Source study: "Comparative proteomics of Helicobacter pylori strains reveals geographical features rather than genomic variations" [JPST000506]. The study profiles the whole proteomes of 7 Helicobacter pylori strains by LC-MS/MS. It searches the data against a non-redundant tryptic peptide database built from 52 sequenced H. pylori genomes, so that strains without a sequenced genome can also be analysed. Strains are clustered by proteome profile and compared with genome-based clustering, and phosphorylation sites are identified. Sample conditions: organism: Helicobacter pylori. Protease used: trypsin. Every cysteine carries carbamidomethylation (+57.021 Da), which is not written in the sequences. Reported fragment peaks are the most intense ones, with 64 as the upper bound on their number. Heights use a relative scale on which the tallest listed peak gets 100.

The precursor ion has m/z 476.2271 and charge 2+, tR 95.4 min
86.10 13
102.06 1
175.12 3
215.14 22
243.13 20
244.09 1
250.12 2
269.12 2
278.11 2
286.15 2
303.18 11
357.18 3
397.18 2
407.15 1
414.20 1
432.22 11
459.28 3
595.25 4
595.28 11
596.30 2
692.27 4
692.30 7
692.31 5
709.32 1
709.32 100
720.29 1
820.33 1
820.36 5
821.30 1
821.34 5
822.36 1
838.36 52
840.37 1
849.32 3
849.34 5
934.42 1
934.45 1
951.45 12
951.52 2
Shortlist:
1) IENYEQR [99%]
Calculated monoisotopic mass: 950.4458 Da
Precursor error: -6.4 ppm
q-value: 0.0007
Taxon: Helicobacter pylori
Neutral mass: 950.440 Da
Stretches of unproven order: none
Marked peaks: 175.12 = y1; 303.18 = y2; 432.22 = y3; 595.28 = y4; 709.32 = y5; 838.36 = y6; 243.13 = b2; 357.18 = b3; 286.15 = y2-NH3; 414.20 = y3-H2O; 692.30 = y5-NH3; 820.36 = y6-H2O; 821.34 = y6-NH3; 215.14 = a2; 951.45 = precursor; 278.11 = int NY